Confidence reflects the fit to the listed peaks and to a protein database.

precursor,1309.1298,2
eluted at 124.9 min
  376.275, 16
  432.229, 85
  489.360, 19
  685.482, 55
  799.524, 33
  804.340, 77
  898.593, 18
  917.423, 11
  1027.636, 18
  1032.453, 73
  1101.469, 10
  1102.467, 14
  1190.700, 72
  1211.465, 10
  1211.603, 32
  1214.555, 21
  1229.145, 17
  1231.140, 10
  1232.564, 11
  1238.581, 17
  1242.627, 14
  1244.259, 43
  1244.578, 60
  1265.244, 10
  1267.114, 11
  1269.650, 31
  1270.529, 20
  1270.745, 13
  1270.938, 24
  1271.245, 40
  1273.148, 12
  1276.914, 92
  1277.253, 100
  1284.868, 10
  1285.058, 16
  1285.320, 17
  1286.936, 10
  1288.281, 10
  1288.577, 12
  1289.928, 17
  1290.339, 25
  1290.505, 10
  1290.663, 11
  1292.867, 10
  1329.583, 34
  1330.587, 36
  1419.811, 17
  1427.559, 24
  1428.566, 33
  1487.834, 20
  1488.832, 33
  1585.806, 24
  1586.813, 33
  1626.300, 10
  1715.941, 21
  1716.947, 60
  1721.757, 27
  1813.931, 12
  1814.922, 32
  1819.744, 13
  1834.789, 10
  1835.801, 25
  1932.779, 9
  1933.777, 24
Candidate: (tmt)-SDPC(cam)DLDS(ph)IDYEVNPVLK(tmt) - high
Elemental formula: C105[13C]8H180N23[15N]2O41PS
Bond coverage: 11 of 17
Protein's organism: Plasmodium falciparum
Observed mass: 2616.245 Da
Order not fixed by the main ion series: S1-D2, P3-D5, S8-D10, P15-V16
Annotation: 432.229: b2 | 804.340: b5 | 1032.453: b7 | 1190.700: y8 | 685.482: y4 | 1330.587: b10-H3PO4 isotope | 1329.583: b10-H3PO4 | 1428.566: b10 isotope | 1586.813: y11 isotope | 1488.832: y11-H3PO4 isotope | 799.524: y5 | 1585.806: y11 | 1427.559: b10 | 1214.555: b9-H3PO4 | 1715.941: y13-H3PO4 | 1487.834: y11-H3PO4 | 489.360: y2 | 898.593: y6 | 1027.636: y7 | 376.275: y1 | 1102.467: b8-H3PO4 isotope | 1813.931: y13 | 917.423: b6 | 1101.469: b8-H3PO4 | 1834.789: b14-H3PO4 | 1932.779: b14

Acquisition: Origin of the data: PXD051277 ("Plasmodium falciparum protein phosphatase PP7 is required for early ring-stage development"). Source species: Plasmodium falciparum 3D7. The sample: strain: 3D7 DiCre PP7-HA:loxP; material: schizonts (saponin-lysed parasite pellet); medium: RPMI 1640 with Albumax II in human erythrocytes; extract: SMOAC phosphopeptide enrichment, basic reversed-phase fractionation; tmt channels: vehicle (DMSO) vs rapamycin-induced PP7 disruption, 5 each; fraction: fraction 4. Digestion enzyme: trypsin. For these measurements the instrument was Orbitrap Eclipse and fragmentation was done by CID.